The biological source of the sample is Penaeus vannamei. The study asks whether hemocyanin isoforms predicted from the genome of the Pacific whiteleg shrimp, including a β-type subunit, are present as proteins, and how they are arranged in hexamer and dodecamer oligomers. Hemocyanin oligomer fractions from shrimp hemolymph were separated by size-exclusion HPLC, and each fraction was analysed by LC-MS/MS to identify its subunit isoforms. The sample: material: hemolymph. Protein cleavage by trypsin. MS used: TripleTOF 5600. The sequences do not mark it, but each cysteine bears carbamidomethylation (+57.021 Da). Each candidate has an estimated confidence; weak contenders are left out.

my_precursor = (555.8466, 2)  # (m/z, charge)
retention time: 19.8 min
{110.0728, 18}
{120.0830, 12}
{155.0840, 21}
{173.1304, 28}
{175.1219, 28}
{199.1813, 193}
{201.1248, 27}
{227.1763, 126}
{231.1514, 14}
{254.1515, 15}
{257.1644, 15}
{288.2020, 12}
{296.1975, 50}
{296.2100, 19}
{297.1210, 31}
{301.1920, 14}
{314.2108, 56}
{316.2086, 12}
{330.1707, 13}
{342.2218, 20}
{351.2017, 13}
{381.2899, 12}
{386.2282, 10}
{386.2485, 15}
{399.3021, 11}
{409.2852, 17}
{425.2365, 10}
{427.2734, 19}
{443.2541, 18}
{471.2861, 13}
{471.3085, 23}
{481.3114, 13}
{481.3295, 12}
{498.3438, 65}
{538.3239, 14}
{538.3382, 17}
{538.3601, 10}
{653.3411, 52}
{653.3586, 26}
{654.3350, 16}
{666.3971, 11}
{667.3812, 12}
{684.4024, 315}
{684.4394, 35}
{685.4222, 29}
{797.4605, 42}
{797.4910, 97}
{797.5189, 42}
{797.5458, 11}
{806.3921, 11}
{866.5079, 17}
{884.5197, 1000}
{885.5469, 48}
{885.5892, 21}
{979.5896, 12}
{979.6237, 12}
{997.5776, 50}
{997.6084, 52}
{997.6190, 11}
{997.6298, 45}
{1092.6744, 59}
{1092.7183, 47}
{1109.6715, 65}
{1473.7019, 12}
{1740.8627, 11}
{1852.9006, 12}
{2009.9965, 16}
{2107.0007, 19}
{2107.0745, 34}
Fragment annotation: 155.0840 GP internal; 173.1304 LS-CO internal; 175.1219 y1; 199.1813 a2; 201.1248 LS internal; 227.1763 b2; 288.2020 y2; 296.1975 b3-H2O; 314.2108 b3; 409.2852 b4-H2O; 443.2541 LSLE internal; 481.3114 y4-NH3; 498.3438 y4; 538.3239 b5-H2O; 538.3382 y5-NH3; 666.3971 y6-H2O; 667.3812 y6-NH3; 684.4024 y6; 797.4910 y7; 866.5079 y8-H2O; 884.5197 y8; 979.5896 y9-H2O; 997.6084 y9
Best match: ILSLEGPLLR
Probability: 0.99
Mass error: -2.0 ppm
Bonds covered: 7 of 9
Protein match: TEP1-F (C7M84_021514, A0A3R7PBU1)
Protein positions: 280-289
Organism: Penaeus vannamei